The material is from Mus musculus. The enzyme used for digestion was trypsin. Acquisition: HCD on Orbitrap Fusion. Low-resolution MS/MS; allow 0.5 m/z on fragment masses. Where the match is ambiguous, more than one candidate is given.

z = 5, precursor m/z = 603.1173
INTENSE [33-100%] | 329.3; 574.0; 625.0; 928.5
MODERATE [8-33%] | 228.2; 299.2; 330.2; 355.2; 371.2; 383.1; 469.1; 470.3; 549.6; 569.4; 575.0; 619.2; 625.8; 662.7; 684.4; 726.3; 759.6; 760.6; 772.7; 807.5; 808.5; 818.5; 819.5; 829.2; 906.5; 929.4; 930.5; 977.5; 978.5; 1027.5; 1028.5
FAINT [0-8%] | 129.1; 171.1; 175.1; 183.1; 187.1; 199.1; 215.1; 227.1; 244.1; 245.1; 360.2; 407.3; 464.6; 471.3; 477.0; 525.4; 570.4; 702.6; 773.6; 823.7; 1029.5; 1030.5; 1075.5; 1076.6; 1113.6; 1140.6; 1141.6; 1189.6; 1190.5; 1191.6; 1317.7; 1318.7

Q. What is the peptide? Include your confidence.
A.
1. RVDVVDEDVLPEKNQEPPALARPDPGR (99%)

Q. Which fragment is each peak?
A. 175.1 = y1; 329.3 = y3; 477.0 = y9 2+; 525.4 = y10 2+; 574.0 = y11 2+; 702.6 = y13 2+; 759.6 = y14 2+; 823.7 = y15 2+; 549.6 = y15 3+; 625.0 = y17 3+; 662.7 = y18 3+; 371.2 = b3; 470.3 = b4; 569.4 = b5; 684.4 = b6; 407.3 = b7 2+; 928.5 = b8; 1027.5 = b9; 1140.6 = b10; 772.7 = b21 3+; 215.1 = y2-NH3; 129.1 = a1; 228.2 = a2; 471.3 = b4 13C; 570.4 = b5 13C; 929.4 = b8 13C; 1028.5 = b9 13C; 1141.6 = b10 13C

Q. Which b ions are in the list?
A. b3, b4, b5, b6, b7, b8, b9, b10 and b21.

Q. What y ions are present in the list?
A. y1, y3, y9, y10, y11, y13, y14, y15, y17 and y18.

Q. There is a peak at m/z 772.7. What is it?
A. The signal at m/z 772.7 is annotated b21 3+: the first 21 residues (RVDVVDEDVLPEKNQEPPALA), charge 3+.